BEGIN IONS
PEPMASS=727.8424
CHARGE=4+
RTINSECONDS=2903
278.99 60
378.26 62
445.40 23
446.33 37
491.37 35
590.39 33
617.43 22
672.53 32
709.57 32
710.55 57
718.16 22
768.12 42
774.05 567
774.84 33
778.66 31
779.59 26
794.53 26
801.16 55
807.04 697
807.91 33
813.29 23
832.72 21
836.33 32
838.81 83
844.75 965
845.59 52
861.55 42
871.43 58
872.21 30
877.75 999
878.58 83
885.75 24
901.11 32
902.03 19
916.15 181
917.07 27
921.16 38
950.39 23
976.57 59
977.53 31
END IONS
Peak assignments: 877.75 y24+++, 844.75 y23+++, 807.04 y22+++, 774.05 y21+++, 916.15 y25+++, 838.81 y23-H2O+++ or y23-NH3+++, 378.26 b3, 976.57 y9, 921.16 y16++, 446.33 y4, 491.37 b4, 590.39 b5, 977.53 y9 isotope, 617.43 y6
Interpretation: YDVLVGNAHVTDKEYEVDEN[Deamidated]GNPTTK
Certainty: strong, 90%
Modified residues: deamidation on N20
Elemental formula: C125H190N32O48
Theoretical neutral mass: 2907.3410 Da
Matched intensity: 80%
Backbone bonds with an ion: 9 of 25
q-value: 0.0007
Protein: Listeria/Bacterioides repeat-containing protein (SAMN02745229_03511, A0A1M6DFM6)
Stretches of unproven order: G6-V10, T11-V17, D18-N20, G21-N22, P23-K26

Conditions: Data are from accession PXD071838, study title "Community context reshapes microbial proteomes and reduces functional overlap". Protease used: trypsin. Spectra were acquired by CID fragmentation. MS2 resolution: low (0.5 m/z tolerance).